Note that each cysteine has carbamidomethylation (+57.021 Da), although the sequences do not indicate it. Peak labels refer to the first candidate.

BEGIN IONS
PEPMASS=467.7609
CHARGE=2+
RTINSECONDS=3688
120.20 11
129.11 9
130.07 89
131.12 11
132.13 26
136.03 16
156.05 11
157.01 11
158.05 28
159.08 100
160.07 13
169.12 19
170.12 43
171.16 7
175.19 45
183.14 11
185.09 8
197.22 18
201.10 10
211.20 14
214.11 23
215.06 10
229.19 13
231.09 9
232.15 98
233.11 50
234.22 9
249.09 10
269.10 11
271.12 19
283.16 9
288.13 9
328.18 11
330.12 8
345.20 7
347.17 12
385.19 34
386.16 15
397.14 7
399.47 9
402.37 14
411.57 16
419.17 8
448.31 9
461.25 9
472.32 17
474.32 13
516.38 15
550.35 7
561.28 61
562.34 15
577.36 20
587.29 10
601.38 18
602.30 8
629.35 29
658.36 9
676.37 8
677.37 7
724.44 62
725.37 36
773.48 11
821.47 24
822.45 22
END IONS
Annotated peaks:
Imm-W: 159.08
y5: 724.44
y4: 561.28
y1: 175.19
y5 isotope: 725.37
b5-H2O: 629.35
y6: 821.47
Imm-Y: 136.03
y4 isotope: 562.34
b2: 211.20
y3: 474.32
a2: 183.14
b4: 461.25
y2: 288.13
Proposed peptide: IPYSWLR
Assignment confidence: 0.99
Molecular formula: C46H67N11O10; Monoisotopic mass: 933.5072 Da; Error: +0.0 ppm; Explained intensity: 34%; Backbone bonds with an ion: 6 of 6; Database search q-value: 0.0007; From protein: Phenylalanine--tRNA ligase beta subunit (pheT, I7G3K9); Species: Mycolicibacterium smegmatis; Neutral mass: 933.507 Da; Order not shown by the fragments: none

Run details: Material from Mycolicibacterium smegmatis was analysed. Sample conditions: material: whole cells; medium: Middlebrook 7H9; time: mid-exponential phase (OD600 0.8); genotype: wild type. Digestion of the proteins employed trypsin. MS instrument: Orbitrap Fusion. The fragment scans are low resolution (about ±0.5 m/z).